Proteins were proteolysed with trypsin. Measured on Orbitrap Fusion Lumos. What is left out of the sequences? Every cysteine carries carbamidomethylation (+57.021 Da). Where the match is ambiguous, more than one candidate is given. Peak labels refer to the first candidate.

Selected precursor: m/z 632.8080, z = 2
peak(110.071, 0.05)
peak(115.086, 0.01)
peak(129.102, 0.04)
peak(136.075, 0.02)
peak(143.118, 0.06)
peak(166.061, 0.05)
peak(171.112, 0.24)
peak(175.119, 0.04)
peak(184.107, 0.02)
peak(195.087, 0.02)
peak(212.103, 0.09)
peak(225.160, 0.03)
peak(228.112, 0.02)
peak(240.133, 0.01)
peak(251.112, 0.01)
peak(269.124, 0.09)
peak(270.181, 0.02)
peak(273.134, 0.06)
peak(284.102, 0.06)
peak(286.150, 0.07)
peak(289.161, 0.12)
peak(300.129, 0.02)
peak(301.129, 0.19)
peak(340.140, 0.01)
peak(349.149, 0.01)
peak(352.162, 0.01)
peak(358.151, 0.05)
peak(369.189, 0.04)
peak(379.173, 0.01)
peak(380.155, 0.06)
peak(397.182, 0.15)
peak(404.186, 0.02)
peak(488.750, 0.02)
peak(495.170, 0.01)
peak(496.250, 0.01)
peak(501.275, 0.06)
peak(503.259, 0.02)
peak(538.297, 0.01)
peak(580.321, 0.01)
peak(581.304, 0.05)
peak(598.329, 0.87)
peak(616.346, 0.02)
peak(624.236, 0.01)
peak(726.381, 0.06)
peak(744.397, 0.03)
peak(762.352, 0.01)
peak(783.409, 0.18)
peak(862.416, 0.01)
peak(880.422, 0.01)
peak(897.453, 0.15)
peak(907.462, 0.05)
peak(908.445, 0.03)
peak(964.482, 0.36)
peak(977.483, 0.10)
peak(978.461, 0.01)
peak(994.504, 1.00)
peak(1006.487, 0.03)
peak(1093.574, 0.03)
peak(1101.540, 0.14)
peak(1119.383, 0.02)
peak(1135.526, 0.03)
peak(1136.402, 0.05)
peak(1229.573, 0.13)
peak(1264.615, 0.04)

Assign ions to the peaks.
175.12: y1 +R
289.16: y3 +GG
404.19: y4 +D
503.26: y5 +V
616.35: y6 +L
744.40: y7 +Q
907.46: y8 +Y
964.48: y9 +G
1101.54: y10 +H
301.13: b2 +YH
358.15: b3 +G
762.35: b6 +YQL
598.33: y6-H2O
726.38: y7-H2O
340.14: b3-H2O
273.13: a2
195.09: HG internal
349.15: GYQ internal
110.07: immonium H
136.08: immonium Y

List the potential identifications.
YHGYQLVDGGR
Assignment confidence: 99%

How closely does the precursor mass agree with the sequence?
The deviation from the calculated m/z of 632.8071 is +1.4 ppm.